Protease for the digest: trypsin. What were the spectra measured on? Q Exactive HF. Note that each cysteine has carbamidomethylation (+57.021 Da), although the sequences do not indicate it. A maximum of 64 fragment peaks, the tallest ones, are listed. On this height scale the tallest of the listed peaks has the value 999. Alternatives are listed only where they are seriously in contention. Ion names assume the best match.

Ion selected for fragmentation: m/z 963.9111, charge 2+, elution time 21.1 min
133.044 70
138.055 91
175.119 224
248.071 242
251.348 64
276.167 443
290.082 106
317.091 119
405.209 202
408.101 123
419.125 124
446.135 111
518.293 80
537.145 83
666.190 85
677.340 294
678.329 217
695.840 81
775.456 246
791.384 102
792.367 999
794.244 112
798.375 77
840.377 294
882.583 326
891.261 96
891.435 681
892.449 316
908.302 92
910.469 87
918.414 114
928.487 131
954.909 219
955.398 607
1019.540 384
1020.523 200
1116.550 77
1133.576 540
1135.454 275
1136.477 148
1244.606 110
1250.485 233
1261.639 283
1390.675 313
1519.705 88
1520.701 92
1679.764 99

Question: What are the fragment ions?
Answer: imm(C(cam)) at 133.044 | y1 at 175.119 | b2 at 248.071 | y2 at 276.167 | internal CE at 290.082 | y3 at 405.209 | b3 at 408.101 | internal CEE at 419.125 | y4 at 518.293 | b4 at 537.145 | b5 at 666.190 | y5 at 678.329 | y11++ at 695.840 | y6 at 792.367 | b6 at 794.244 | y13++ at 840.377 | b7-NH3 at 891.261 | y7 at 891.435 | prec-H2O++ at 954.909 | prec-NH3++ at 955.398 | y8 at 1019.540 | y9-NH3 at 1116.550 | y9 at 1133.576 | b9 at 1135.454 | y10-NH3 at 1244.606 | y10 at 1261.639 | y11 at 1390.675 | y12 at 1519.705 | y12 isotope at 1520.701 | y13 at 1679.764

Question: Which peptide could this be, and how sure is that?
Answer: SCCEEQNKVNCLQ[Deamidated]TR [probable]

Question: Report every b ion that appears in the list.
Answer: b2, b3, b4, b5, b6 and b9.

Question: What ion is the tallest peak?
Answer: Ion y6 is the peak at m/z 792.367: the last 6 residues (NCLQTR), charge 1+.

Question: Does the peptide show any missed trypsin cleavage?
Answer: Yes; the enzyme missed 1, after K8.